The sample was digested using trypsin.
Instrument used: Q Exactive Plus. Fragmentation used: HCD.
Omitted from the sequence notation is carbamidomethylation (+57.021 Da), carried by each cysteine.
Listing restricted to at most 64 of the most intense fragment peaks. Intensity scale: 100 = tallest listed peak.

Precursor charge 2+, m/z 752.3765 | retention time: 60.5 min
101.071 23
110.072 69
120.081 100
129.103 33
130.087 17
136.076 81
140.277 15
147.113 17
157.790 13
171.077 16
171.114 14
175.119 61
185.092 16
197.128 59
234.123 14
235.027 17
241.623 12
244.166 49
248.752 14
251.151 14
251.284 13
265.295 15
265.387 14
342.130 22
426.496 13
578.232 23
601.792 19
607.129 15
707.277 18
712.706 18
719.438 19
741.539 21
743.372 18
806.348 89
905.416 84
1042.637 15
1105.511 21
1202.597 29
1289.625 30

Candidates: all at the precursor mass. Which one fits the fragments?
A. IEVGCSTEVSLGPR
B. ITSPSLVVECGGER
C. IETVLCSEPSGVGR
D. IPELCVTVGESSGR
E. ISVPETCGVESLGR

Selected: B, ITSPSLVVECGGER.

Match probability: 99%
Interpreted peaks:
- y1, 175.119
- y5, 578.232
- y6, 707.277
- y7, 806.348
- y8, 905.416
- y10, 1105.511
- y11, 1202.597
- y11^2, 601.792
- y12, 1289.625
- b2-H2O, 197.128
- precursor-H2O^2, 743.372